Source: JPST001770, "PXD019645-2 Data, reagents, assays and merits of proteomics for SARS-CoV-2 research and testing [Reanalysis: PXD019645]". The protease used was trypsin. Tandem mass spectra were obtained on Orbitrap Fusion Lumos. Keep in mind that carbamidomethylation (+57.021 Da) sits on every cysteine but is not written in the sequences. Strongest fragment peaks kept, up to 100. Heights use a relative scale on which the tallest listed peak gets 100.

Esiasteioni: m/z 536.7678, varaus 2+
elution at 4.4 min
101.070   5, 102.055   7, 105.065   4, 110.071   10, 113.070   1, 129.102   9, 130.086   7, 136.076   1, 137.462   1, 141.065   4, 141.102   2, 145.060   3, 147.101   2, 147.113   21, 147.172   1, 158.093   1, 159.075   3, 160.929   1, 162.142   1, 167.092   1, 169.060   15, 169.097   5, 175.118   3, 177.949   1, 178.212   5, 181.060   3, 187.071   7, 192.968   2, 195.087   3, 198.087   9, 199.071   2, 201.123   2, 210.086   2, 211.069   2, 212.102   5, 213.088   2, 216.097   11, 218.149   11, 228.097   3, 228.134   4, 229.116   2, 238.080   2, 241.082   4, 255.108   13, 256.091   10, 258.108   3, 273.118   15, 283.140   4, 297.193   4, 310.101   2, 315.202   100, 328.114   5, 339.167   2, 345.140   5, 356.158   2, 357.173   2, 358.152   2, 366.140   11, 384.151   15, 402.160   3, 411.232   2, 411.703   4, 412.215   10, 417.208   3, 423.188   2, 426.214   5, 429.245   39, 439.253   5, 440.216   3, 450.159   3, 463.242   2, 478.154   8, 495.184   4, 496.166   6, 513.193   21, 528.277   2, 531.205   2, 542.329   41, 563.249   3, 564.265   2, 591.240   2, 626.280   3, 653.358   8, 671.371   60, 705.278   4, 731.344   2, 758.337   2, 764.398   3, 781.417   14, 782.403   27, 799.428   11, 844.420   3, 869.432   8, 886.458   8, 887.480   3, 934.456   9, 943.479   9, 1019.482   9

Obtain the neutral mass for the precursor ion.
From (m/z − 1.00728) × 2 we get 1071.521 Da.

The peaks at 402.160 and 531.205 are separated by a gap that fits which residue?
A difference of 129.045 is observed; it matches glutamate (E), residue mass 129.043.

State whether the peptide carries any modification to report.
Modifications to report: none.

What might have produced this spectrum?
#1 EGSQELNPAK | 99%

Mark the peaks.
{"imm(Q)": 101.070, "a1+": 102.055, "y1-H2O+": 129.102, "y1-NH3+": 130.086, "internal-PA-CO": 141.102, "internal-GS": 145.060, "y1+": 147.113, "a2+": 159.075, "b2-H2O+": 169.060, "internal-PA": 169.097, "b2+": 187.071, "internal-SQ-H2O": 198.087, "y2-NH3+": 201.123, "internal-NP": 212.102, "internal-SQ": 216.097, "y2+": 218.149, "internal-LN": 228.134, "internal-GSQ-H2O": 255.108, "b3-H2O+": 256.091, "internal-QE": 258.108, "internal-GSQ": 273.118, "internal-NPA": 283.140, "y3-H2O+": 297.193, "y3+": 315.202, "internal-ELN-H2O": 339.167, "internal-SQE": 345.140, "internal-ELN": 357.173, "b4-H2O+": 384.151, "b4+": 402.160, "y4-H2O+": 411.232, "y4-NH3+": 412.215, "y4+": 429.245, "y9-H2O++": 463.242, "b5-H2O+": 513.193, "b5+": 531.205, "y5+": 542.329, "b6-H2O+": 626.280, "y6-H2O+": 653.358, "y6+": 671.371, "y7-H2O+": 781.417, "y7-NH3+": 782.403, "y7+": 799.428, "y8-NH3+": 869.432, "y8+": 886.458, "y9+": 943.479}

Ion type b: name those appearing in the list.
b2, b4 and b5.